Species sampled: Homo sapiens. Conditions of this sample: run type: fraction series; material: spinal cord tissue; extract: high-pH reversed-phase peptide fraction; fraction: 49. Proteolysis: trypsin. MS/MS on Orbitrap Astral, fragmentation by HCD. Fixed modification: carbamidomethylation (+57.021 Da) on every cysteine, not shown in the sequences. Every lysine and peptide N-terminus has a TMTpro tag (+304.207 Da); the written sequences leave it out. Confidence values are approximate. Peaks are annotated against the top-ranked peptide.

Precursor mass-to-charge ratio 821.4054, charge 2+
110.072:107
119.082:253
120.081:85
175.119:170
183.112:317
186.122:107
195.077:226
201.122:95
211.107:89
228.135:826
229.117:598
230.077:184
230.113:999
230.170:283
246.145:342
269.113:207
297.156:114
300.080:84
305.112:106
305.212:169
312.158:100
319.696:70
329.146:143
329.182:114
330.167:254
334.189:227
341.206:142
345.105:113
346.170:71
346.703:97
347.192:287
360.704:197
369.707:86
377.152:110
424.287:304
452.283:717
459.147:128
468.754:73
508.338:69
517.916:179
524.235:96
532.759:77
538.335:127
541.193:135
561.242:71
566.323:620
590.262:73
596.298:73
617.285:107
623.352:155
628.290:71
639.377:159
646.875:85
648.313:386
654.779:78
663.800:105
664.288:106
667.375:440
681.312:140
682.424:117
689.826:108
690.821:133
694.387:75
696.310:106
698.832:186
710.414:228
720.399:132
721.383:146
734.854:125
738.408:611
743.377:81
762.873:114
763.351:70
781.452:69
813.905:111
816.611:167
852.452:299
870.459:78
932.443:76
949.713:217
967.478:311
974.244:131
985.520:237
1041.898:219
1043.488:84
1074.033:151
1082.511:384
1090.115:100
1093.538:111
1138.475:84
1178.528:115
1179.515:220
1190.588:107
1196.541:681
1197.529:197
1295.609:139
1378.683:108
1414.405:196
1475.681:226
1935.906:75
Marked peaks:
m/z 120.081: immonium F
m/z 228.135: y2-18
m/z 229.117: y2-17
m/z 246.145: y2
m/z 305.212: cleaved tag
m/z 329.146: int(DNV)
m/z 329.182: y3-18
m/z 330.167: y3-17
m/z 345.105: int(NDD)
m/z 347.192: y3
m/z 424.287: a1
m/z 452.283: b1
m/z 459.147: int(NDDN)
m/z 538.335: a2
m/z 566.323: b2
m/z 639.377: a3
m/z 667.375: b3
m/z 710.414: a4
m/z 720.399: b4-18
m/z 721.383: b4-17
m/z 738.408: b4
m/z 852.452: b5
m/z 967.478: b6
m/z 1082.511: b7
m/z 1178.528: b8-18
m/z 1179.515: b8-17
m/z 1196.541: b8
m/z 1295.609: b9
Match: FNTANDDNVTQV [99%]
Modified residues: only the fixed ones
Explained intensity: 46%
Bond coverage: 10 of 11
Protein's organism: Homo sapiens
Specificity: one end was not made by the enzyme
Order taken from the database: Q11-V12